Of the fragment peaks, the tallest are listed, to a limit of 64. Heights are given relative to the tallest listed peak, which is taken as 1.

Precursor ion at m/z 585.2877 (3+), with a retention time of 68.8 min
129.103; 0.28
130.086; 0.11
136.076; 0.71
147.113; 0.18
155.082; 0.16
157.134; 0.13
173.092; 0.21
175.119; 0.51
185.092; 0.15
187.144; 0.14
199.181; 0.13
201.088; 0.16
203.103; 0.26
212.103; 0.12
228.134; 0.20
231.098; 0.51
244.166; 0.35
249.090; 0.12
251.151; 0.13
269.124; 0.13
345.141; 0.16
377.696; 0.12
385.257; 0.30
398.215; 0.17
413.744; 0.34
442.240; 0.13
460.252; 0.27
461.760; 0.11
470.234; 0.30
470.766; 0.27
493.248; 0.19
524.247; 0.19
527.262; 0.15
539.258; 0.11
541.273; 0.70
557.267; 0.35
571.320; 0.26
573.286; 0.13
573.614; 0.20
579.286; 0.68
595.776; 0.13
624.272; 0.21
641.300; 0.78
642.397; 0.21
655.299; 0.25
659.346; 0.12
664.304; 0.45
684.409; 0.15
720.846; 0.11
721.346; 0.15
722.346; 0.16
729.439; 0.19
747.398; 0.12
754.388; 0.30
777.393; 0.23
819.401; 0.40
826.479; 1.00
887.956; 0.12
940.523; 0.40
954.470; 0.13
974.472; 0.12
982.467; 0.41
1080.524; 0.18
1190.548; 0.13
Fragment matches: y1 +K at 147.113; y3 +H[Carbamidomethyl]G at 398.215; y4 +E at 527.262; y5 +N at 641.300; y6 +I at 754.388; y6^2 at 377.696; y8 +GY at 974.472; y10 +TD at 1190.548; y10^2 at 595.776; y11^2 +H at 664.304; y12^2 +L at 720.846; y13^2 +L at 777.393; b2 +EA at 201.088; y1-18 at 129.103; y1-17 at 130.086; y5-17 at 624.272; y11-18^2 at 655.299; b8-18 at 819.401; b9-18 at 982.467; a2 at 173.092; precursor-18^3 at 579.286; imm(Y) at 136.076; y12^2 M+1 at 721.346
Call: EALLHTDGYINEH[Carbamidomethyl]GK [70%]
Measured neutral mass: 1752.841 Da

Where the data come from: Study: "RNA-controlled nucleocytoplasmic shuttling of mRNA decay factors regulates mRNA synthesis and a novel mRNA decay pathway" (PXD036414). The origin of the sample is Saccharomyces cerevisiae. Recorded for this sample: treatment: anti-FLAG pull-down (bait Xrn1-FLAG); extract: SDS-PAGE in-gel tryptic digest. Peptides were generated by digestion with trypsin. The spectra come from Q Exactive, and fragmentation was by HCD.